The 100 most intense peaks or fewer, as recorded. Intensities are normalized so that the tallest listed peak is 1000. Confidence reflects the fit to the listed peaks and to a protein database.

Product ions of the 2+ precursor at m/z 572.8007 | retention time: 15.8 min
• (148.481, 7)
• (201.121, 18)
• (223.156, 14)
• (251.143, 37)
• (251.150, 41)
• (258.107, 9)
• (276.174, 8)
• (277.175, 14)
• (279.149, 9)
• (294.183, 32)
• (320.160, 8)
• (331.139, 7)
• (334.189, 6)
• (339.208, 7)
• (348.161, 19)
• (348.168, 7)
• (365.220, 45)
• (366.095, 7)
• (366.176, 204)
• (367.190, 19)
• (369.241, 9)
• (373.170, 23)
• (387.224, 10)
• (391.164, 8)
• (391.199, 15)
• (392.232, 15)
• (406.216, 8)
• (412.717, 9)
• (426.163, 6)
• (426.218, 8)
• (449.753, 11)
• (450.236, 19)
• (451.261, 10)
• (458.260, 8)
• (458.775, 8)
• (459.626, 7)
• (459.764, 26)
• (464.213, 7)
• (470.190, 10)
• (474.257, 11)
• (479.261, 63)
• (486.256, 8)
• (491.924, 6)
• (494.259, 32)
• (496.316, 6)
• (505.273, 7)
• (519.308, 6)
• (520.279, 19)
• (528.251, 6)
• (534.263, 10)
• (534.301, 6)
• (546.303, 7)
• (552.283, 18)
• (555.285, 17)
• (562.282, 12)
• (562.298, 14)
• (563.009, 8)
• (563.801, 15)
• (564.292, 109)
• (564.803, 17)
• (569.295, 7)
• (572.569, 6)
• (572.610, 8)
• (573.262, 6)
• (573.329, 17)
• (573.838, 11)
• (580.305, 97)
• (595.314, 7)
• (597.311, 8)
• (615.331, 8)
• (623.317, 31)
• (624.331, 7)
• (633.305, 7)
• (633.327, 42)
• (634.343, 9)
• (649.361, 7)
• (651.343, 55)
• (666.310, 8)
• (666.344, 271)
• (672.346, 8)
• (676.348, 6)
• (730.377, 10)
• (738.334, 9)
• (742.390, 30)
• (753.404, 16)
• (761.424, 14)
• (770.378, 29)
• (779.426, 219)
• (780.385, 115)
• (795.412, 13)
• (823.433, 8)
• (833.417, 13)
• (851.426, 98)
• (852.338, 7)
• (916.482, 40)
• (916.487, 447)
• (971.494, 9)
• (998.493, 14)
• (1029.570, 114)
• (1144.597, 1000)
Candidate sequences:
* DLHLTAEAFK (confidence 0.99)
Modifications: none; Formula: C52H81N13O16; Calculated mass: 1143.5924 Da; Matched intensity: 80%; Bonds covered: 9 of 9; Protein match: L-glutamate gamma-semialdehyde dehydrogenase (Amuc_2066, B2UPA5); Order taken from the database: none
Annotated peaks: y2 294.18, y3 365.22, y4 494.26, y6 666.34, y7 779.43, y8 916.49, y9 1029.57, b3 366.18, b4 479.26, b5 580.31, b6 651.34, b7 780.39, b8 851.43, b8^2+ 426.22, b9 998.49, y7-H2O 761.42, y8-NH3^2+ 450.24, b3-H2O 348.16, b5-H2O 562.30, b6-H2O 633.33, b8-H2O 833.42, a2 201.12, a8 823.43, precursor-H2O^2+ 563.80, precursor-NH3^2+ 564.29, precursor 1144.60, internal-LH-CO 223.16, internal-LH 251.15, internal-TAEA 373.17

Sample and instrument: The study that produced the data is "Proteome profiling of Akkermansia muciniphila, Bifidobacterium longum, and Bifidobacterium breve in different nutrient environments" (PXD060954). The sample was sourced from Akkermansia muciniphila ATCC BAA-835. Recorded for this sample: strain: ATCC BAA-835; treatment: monoculture; medium: BHI base medium; material: cell pellet; time: 24 h. Proteins were proteolysed with trypsin. Acquisition instrument: timsTOF Pro.